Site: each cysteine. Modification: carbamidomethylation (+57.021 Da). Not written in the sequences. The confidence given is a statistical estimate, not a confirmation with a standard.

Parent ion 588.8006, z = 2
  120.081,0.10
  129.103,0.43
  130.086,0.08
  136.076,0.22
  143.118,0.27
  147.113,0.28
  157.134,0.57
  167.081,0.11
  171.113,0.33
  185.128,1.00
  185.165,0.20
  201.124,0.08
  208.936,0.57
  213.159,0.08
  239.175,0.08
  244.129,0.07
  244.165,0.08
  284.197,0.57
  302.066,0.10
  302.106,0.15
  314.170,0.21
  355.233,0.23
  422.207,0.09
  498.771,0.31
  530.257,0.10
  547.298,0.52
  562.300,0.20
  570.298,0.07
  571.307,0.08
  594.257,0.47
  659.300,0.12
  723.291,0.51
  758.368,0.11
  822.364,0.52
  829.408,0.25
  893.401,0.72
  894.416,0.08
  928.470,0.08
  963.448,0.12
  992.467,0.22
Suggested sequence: ALVAVEGDM[+15.9949]QK
ID confidence: 99%
Other contenders: none close
PTMs: oxidation on M9; Molecular formula: C49H85N13O18S; Matched intensity: 70%; Bonds covered: 7 of 10; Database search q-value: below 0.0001; Taxon: Liquorilactobacillus hordei; Precursor neutral mass: 1175.587 Da; Order taken from the database: A1-L2, G7-D8, M9-Q10
Peak assignments:
129.103 → y1-H2O
130.086 → y1-NH3
143.118 → internal-VA-CO
147.113 → y1
157.134 → a2
171.113 → internal-VA
185.128 → b2
185.165 → internal-LV-CO
213.159 → internal-LV
284.197 → b3
355.233 → b4
422.207 → y3
530.257 → y5-CH4SO
594.257 → y5
659.300 → y6-CH4SO
723.291 → y6
758.368 → y7-CH4SO
822.364 → y7
829.408 → y8-CH4SO
893.401 → y8
928.470 → y9-CH4SO
992.467 → y9

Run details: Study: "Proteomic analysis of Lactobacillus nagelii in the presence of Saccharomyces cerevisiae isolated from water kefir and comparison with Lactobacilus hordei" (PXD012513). Recorded for this sample: organism: Liquorilactobacillus hordei; strain: TMW 1.1822; material: whole culture cells; treatment: none (single culture); time: 10 hour; medium: water kefir medium. Peptides were generated by digestion with trypsin. The spectra come from Q Exactive HF, and fragmentation was by HCD.